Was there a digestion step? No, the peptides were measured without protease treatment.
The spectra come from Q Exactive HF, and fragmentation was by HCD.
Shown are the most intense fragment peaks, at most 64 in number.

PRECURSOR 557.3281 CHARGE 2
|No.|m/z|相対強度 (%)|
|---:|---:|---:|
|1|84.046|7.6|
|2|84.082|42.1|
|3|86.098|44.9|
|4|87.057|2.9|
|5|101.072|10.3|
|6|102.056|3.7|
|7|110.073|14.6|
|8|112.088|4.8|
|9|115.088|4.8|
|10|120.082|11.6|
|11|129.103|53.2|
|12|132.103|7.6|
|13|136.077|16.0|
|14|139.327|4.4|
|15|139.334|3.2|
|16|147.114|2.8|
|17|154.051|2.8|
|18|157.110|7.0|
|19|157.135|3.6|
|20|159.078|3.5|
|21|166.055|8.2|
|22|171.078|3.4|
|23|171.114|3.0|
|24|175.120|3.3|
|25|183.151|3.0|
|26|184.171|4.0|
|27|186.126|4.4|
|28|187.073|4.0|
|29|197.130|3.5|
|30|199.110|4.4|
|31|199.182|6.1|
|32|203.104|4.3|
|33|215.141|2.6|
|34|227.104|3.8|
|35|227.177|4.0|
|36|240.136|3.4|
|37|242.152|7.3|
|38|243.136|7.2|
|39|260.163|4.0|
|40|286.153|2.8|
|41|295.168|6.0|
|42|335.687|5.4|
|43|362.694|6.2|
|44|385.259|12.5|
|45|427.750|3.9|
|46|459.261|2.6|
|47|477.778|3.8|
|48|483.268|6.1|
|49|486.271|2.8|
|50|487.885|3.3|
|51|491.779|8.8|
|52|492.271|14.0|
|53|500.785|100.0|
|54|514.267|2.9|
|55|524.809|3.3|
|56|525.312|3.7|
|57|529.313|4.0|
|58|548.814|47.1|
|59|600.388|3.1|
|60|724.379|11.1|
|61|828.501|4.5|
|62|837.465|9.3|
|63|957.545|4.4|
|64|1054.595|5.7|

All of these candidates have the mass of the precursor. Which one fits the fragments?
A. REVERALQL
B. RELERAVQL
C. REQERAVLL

The answer is A.

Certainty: firm
Annotated peaks: Imm-E-H2O at 84.046, Imm-L/I at 86.098, Imm-Q at 101.072, Imm-E at 102.056, Imm-R-NH3 at 112.088, y1 at 132.103, y2-H2O at 242.152, y2-NH3 at 243.136, y2 at 260.163, b2 at 286.153, b5²⁺ at 335.687, b6-NH3²⁺ at 362.694, b7²⁺ at 427.750, b8-NH3²⁺ at 483.268, a4 at 486.271, b8²⁺ at 491.779, b4 at 514.267, prec-NH3²⁺ at 548.814, y5 at 600.388, b6-NH3 at 724.379, y7 at 828.501, b7-NH3 at 837.465, y8 at 957.545